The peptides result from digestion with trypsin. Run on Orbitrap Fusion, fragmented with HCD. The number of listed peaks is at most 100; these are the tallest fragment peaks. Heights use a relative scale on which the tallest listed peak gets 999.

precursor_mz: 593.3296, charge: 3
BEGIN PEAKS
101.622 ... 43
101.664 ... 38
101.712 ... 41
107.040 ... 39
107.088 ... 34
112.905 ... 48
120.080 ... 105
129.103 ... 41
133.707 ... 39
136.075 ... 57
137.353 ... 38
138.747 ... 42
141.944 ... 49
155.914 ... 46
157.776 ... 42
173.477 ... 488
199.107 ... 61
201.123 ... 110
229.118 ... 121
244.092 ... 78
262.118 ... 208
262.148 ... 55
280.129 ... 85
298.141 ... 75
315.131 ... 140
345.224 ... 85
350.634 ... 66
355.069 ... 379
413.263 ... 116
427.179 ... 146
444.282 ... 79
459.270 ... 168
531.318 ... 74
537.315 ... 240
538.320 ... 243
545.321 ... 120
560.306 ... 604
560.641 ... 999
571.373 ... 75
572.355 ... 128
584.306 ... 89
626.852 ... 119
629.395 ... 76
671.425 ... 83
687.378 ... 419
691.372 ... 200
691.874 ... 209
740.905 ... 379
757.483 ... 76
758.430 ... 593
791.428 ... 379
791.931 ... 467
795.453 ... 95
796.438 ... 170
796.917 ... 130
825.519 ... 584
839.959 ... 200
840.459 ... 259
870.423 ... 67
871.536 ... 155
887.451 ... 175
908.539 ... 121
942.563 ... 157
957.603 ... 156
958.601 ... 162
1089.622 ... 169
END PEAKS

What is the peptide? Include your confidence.
VPTVEYFGGEKPLTLK, confident, 99%

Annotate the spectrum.
571.373: y5, 942.563: y9, 1089.622: y10, 545.321: y10^2, 626.852: y11^2, 691.372: y12^2, 740.905: y13^2, 791.428: y14^2, 839.959: y15^2, 560.306: y15^3, 129.103: y1-18, 120.080: imm(F), 136.075: imm(Y), 560.641: y15^3 iso1, 691.874: y12^2 iso1, 791.931: y14^2 iso1, 840.459: y15^2 iso1